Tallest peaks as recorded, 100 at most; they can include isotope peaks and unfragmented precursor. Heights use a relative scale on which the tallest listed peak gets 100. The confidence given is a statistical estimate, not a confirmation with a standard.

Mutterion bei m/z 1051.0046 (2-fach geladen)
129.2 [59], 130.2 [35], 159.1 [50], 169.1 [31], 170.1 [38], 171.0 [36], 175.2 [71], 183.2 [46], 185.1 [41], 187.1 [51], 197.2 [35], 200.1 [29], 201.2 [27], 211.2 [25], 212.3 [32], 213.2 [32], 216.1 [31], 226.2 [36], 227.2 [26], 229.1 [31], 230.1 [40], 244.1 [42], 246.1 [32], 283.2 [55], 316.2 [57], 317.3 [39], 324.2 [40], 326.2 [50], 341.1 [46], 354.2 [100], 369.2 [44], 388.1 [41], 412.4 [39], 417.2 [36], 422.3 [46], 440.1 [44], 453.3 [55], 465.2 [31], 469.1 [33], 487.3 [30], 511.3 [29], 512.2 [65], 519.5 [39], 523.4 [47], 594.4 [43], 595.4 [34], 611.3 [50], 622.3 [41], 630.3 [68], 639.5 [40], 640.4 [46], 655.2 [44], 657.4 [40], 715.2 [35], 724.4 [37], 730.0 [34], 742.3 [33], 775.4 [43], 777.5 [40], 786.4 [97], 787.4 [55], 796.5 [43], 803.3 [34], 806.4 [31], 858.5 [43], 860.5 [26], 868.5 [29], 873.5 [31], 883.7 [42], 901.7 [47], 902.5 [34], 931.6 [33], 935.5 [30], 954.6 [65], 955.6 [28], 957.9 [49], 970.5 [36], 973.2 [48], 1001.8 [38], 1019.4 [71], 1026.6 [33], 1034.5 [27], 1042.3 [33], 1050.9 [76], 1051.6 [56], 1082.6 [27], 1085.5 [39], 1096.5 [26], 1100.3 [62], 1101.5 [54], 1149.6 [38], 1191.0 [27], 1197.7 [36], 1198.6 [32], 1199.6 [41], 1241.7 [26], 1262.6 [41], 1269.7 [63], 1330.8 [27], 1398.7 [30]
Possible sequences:
* WPGAQVEALDSSPEM(+15.99)VAAAR: 0.90
Modified residues: oxidation on M15
Theoretical neutral mass: 2099.9946 Da
Precursor mass error: +0.0 ppm
Intensity explained: 13%
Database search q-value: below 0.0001
Organism: Mycolicibacterium smegmatis
Measured neutral mass: 2099.995 Da
Explained peaks: {"175.2": "y1", "957.9": "y19(2+)", "341.1": "b3", "388.1": "y4", "1262.6": "y12", "639.5": "b6", "412.4": "b4", "1149.6": "y11", "1042.3": "parent-18(2+)", "246.1": "y2", "487.3": "y5", "1034.5": "y10", "1241.7": "b12", "860.5": "y8"}

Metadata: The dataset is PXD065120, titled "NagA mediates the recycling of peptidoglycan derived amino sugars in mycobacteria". Material from Mycolicibacterium smegmatis was analysed. Conditions of this sample: material: whole cells; medium: Middlebrook 7H9; time: mid-exponential phase (OD600 0.8); genotype: wild type. Proteins were digested with trypsin. Recorded on Orbitrap Fusion. MS2 resolution: low (0.5 m/z tolerance).